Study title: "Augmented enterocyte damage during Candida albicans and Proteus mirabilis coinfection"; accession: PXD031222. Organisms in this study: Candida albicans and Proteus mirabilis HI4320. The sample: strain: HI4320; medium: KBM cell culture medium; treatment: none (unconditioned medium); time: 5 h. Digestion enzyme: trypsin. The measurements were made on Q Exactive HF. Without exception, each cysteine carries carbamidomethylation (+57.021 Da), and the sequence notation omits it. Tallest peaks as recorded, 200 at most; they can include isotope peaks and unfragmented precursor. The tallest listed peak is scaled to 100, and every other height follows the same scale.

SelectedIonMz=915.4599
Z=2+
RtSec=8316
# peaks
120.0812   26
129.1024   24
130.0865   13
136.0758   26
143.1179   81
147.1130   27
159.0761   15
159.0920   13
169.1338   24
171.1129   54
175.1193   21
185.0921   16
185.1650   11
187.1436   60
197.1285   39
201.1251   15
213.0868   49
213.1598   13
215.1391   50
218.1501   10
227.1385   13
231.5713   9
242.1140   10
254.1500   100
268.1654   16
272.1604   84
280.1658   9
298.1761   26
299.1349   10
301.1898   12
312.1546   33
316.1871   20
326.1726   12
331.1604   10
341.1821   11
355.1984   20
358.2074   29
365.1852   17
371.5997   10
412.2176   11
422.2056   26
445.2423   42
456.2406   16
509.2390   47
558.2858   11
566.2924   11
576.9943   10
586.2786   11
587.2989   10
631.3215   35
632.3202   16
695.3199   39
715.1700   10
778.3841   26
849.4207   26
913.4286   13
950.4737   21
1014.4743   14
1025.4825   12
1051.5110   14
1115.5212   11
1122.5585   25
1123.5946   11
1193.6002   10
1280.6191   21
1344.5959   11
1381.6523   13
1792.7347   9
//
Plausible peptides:
1. GITITSAATTAFWSGM(+15.99)AK (99%)
Precursor error: +1.3 ppm | Matched intensity: 58% | Protein's organism: Proteus mirabilis | Measured neutral mass: 1828.905 Da
Assigned peaks: 147.1130 is y1, 218.1501 is y2, 365.1852 is y3, 422.2056 is y4, 509.2390 is y5, 695.3199 is y6, 913.4286 is y8, 1014.4743 is y9, 1115.5212 is y10, 171.1129 is b2, 272.1604 is b3, 129.1024 is y1-H2O, 130.0865 is y1-NH3, 201.1251 is y2-NH3, 301.1898 is y3-CH4SO, 358.2074 is y4-CH4SO, 445.2423 is y5-CH4SO, 631.3215 is y6-CH4SO, 778.3841 is y7-CH4SO, 849.4207 is y8-CH4SO, 950.4737 is y9-CH4SO, 1122.5585 is y11-CH4SO, 1193.6002 is y12-CH4SO, 254.1500 is b3-H2O, 143.1179 is a2, 298.1761 is TIT-H2O internal, 316.1871 is TIT internal, 331.1604 is TSAA internal, 120.0812 is imm(F), 159.0920 is imm(W), 632.3202 is y6-CH4SO isotope